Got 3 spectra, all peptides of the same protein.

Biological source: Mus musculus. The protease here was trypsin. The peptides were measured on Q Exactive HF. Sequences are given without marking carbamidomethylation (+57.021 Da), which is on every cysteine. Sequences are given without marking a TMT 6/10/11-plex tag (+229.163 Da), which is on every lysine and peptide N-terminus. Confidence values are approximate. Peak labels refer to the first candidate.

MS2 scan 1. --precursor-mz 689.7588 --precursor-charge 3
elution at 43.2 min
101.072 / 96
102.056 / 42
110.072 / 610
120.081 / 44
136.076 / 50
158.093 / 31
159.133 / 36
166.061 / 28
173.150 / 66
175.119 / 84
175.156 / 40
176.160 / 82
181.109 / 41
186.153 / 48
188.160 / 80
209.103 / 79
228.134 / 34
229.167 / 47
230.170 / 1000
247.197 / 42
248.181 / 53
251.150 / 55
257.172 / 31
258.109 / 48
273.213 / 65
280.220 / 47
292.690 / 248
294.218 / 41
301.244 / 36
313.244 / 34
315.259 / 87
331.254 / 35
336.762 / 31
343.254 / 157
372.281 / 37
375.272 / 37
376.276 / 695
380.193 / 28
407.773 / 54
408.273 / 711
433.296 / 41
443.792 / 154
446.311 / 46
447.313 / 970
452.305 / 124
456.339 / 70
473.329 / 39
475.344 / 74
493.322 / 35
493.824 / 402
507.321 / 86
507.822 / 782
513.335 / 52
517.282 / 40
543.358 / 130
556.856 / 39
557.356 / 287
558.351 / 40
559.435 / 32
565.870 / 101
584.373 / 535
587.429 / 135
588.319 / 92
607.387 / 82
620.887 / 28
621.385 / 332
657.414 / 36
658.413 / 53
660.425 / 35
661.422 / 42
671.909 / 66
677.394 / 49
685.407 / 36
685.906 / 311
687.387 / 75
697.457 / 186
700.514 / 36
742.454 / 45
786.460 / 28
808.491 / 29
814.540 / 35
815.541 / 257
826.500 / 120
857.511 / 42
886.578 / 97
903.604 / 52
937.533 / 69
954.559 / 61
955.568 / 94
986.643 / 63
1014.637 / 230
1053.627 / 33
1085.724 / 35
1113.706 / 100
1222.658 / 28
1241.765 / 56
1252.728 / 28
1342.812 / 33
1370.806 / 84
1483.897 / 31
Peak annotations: y1 +K = 376.276, y2 +A = 447.313, y3 +H = 584.373, y3^2 = 292.690, y4 +L = 697.457, y5 +E = 826.500, y6 +Q = 954.559, y7 +V = 1053.627, y9 +AQ = 1252.728, b1 +K = 587.429, b1^2 = 294.218, b2 +L = 700.514, b3 +D = 815.541, b3^2 = 408.273, b4 +A = 886.578, b4^2 = 443.792, b5 +Q = 1014.637, b5^2 = 507.822, b6 +V = 1113.706, b6^2 = 557.356, b7 +Q = 1241.765, b7^2 = 621.385, b8 +E = 1370.806, b8^2 = 685.906, b9 +L = 1483.897, b9^2 = 742.454, y5-18 = 808.491, y6-17 = 937.533, b8-17^2 = 677.394, a1 = 559.435, a5 = 986.643, a8 = 1342.812, internal-HA-28 = 181.109, internal-HA = 209.103, internal-QV = 228.134, internal-LH = 251.150, internal-QE = 258.109, internal-ELH = 380.193, imm Q = 101.072, imm E = 102.056, imm H = 110.072, whole tag = 230.170
Putative IDs:
- KLDAQVQELHAK 99%

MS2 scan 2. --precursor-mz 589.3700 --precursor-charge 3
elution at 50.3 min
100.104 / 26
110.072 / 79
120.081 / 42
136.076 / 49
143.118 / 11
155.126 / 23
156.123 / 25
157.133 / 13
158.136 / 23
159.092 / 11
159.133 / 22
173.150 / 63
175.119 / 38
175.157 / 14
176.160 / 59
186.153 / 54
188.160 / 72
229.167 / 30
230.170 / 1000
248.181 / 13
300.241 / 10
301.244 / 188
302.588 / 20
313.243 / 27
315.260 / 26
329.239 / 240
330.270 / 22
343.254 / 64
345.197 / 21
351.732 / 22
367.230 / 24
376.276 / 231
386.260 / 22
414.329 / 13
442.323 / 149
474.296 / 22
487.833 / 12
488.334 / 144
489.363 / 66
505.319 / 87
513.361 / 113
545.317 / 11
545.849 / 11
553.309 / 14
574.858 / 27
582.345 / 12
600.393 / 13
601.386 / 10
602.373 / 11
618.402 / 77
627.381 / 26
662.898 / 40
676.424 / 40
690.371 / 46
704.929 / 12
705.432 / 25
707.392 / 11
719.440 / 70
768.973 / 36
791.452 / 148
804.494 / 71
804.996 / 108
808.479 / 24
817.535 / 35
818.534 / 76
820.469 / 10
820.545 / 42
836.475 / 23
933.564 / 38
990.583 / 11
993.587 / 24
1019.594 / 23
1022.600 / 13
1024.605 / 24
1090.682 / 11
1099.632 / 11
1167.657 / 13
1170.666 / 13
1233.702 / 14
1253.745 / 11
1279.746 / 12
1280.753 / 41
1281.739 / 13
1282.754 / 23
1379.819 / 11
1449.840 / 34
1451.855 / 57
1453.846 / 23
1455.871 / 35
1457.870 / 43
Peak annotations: y1 +K = 376.276, y2 +E = 505.319, y3 +L = 618.402, y4^2 +K = 488.334, y5 +D = 1090.682, y5^2 = 545.849, y6 +Y = 1253.745, y6^2 = 627.381, y7^2 +A = 662.898, y8^2 +L = 719.440, b1 +V = 329.239, b2 +L = 442.323, b3 +A = 513.361, b4 +Y = 676.424, b5 +D = 791.452, b6^2 +K = 574.858, y3-18 = 600.393, a1 = 301.244, a2 = 414.329, internal-AYDK = 707.392, imm Y = 136.076, whole tag = 230.170
Putative IDs:
- VLAYDKLEK 90%

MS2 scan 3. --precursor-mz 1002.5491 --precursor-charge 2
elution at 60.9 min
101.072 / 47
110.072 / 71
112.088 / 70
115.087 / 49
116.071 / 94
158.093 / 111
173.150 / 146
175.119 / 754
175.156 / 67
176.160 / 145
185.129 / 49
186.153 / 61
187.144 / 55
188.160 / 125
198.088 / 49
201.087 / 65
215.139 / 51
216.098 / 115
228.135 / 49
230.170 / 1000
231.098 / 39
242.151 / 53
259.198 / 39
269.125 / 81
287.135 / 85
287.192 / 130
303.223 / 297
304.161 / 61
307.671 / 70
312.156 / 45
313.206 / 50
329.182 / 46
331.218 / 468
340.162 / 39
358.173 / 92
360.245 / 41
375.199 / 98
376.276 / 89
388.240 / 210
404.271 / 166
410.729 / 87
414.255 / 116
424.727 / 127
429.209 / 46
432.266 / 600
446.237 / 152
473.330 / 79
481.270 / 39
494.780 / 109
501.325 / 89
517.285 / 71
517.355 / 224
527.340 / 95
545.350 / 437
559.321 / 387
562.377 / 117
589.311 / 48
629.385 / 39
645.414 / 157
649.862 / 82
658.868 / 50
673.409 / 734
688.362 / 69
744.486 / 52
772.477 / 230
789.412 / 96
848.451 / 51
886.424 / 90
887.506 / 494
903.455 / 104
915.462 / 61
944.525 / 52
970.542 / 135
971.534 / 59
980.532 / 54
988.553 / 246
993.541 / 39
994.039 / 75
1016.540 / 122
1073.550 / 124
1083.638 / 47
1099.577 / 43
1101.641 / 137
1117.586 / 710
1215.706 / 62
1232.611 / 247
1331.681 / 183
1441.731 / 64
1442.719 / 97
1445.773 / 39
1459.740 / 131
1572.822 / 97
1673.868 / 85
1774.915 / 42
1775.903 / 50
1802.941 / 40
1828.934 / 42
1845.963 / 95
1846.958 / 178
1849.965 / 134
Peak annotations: y1 +R = 175.119, y2 +E = 304.161, y3 +A = 375.199, y4 +A = 446.237, y5 +L = 559.321, y6 +E = 688.362, y7 +T = 789.412, y8 +N = 903.455, y9 +L = 1016.540, y10 +T = 1117.586, y11 +D = 1232.611, y12 +V = 1331.681, y13 +Q = 1459.740, y14 +L = 1572.822, y15 +T = 1673.868, b1 +T = 331.218, b2 +T = 432.266, b3 +L = 545.350, b4 +Q = 673.409, b5 +V = 772.477, b6 +D = 887.506, b7 +T = 988.553, b8 +L = 1101.641, b11 +NTE = 1445.773, y1-17 = 158.093, y2-17 = 287.135, y3-17 = 358.173, y4-17 = 429.209, y8-17 = 886.424, y10-18 = 1099.577, y13-18 = 1441.731, y13-17 = 1442.719, b2-18 = 414.255, b3-18 = 527.340, b7-18 = 970.542, b7-17 = 971.534, a1 = 303.223, a2 = 404.271, a3 = 517.355, a4 = 645.414, a5 = 744.486, precursor-18^2 = 993.541, precursor-17^2 = 994.039, internal-LA = 185.129, internal-TL-28 = 187.144, internal-NT-18 = 198.088, internal-AE = 201.087, internal-TL = 215.139, internal-NT = 216.098, internal-QV = 228.135, internal-TE = 231.098, internal-LQ = 242.151, internal-TLN = 329.182, imm Q = 101.072, imm R-17 = 112.088, whole tag = 230.170
Putative IDs:
- TTLQVDTLNTELAAER 99%

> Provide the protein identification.
Myosin-10 (Myh10, Q61879).